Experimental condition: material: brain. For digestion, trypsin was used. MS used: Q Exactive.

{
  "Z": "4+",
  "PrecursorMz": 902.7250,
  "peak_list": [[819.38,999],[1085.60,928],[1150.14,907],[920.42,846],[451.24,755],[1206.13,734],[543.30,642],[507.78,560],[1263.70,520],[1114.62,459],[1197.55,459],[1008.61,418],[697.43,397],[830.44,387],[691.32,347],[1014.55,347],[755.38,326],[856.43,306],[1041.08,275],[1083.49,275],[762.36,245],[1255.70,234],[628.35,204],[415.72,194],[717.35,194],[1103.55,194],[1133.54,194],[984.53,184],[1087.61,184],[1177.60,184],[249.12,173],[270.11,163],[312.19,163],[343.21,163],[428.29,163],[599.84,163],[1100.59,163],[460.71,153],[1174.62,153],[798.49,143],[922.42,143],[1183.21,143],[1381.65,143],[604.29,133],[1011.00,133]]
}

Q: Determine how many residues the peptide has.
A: It has 35 residues.

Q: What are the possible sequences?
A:
- RTDVTGSIALAIGFSVAIGHLFAINYTGASM[Oxidation]NPAR: 0.99

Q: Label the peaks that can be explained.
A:
343.21: y3+
415.72: b8++
451.24: b9++
460.71: y9++
507.78: b10++
543.30: b11++
599.84: b12++
604.29: y5+
628.35: b13++
691.32: y6+
717.35: b7+
755.38: y8-CH4SO+
762.36: y7+
819.38: y8+
830.44: b8+
856.43: y9-CH4SO+
920.42: y9+
1014.55: b10+
1083.49: y10+
1085.60: b11+
1103.55: y21++
1133.54: y11-CH4SO+
1197.55: y11+
1255.70: b13+
1381.65: y13+

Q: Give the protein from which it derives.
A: Aquaporin-4 (Aqp4, P55088), residues 182 to 216 (not unique: other genes encoding it, 1).

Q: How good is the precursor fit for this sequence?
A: Since the calculated m/z is 902.7227, the error works out to +2.5 ppm.

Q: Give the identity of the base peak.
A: The peak at m/z 819.38 is assigned to y8+, which represents the last 8 residues (GASMNPAR), charge 1+.